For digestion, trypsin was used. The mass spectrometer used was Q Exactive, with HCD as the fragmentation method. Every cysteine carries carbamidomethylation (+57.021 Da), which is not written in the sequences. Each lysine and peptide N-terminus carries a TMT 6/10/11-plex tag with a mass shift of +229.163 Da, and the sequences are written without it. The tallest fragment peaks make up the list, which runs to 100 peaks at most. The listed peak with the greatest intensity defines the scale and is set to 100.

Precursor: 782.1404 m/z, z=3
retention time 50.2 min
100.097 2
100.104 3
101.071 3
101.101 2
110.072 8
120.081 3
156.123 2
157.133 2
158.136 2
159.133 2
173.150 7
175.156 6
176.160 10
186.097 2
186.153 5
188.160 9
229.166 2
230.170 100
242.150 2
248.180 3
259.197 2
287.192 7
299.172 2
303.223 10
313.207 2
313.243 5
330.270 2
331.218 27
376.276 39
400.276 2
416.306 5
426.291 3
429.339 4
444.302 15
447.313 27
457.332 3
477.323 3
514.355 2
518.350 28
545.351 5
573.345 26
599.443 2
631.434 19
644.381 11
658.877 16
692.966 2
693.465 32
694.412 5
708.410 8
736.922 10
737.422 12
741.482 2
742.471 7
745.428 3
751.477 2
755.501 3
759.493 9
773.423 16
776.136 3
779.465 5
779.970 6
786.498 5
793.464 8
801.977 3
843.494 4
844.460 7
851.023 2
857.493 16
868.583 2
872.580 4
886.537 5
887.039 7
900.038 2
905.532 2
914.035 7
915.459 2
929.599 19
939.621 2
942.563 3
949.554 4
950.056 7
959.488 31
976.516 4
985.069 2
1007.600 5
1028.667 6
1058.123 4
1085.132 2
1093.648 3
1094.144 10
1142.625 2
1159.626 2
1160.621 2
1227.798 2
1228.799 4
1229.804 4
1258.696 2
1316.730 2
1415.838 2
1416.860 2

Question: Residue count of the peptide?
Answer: 16 amino acid residues.

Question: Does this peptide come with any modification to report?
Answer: The answer is no.

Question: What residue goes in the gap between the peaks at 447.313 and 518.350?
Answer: Gap: 71.037 | Match: alanine (A) | Residue mass: 71.037

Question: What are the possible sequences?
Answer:
  TLEAEADKVGLQLAAK (near certain)

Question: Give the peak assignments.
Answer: Imm-Q = 101.071 | tag ion = 230.170 | internal LQ = 242.150 | internal GLQ = 299.172 | a1 = 303.223 | b1 = 331.218 | y1 = 376.276 | a2 = 416.306 | b2-H2O = 426.291 | internal KV-CO = 429.339 | b2 = 444.302 | y2 = 447.313 | internal KV = 457.332 | internal KVG = 514.355 | y3 = 518.350 | a3 = 545.351 | b3 = 573.345 | y4 = 631.434 | b4 = 644.381 | b8++ = 658.877 | y9++ = 693.465 | b9++ = 708.410 | b10++ = 736.922 | b10++ isotope = 737.422 | y5-NH3 = 742.471 | a5 = 745.428 | y5 = 759.493 | b5 = 773.423 | precursor-H2O+++ = 776.136 | y11++ = 786.498 | b11++ = 793.464 | b6 = 844.460 | y12++ = 851.023 | b12++ = 857.493 | y6 = 872.580 | y13++ = 886.537 | y13++ isotope = 887.039 | b13++ = 914.035 | y7 = 929.599 | b14++ = 949.554 | b14++ isotope = 950.056 | b7 = 959.488 | b15++ = 985.069 | y15++ = 1007.600 | y8 = 1028.667

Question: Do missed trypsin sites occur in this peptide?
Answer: Yes: after K8 (1 in all).

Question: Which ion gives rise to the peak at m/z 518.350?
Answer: The identity of the m/z 518.350 peak is y3: the last 3 residues (AAK), charge 1+.

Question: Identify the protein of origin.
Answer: Metalloendopeptidase OMA1, mitochondrial (Oma1, Q9D8H7), residues 386 to 401.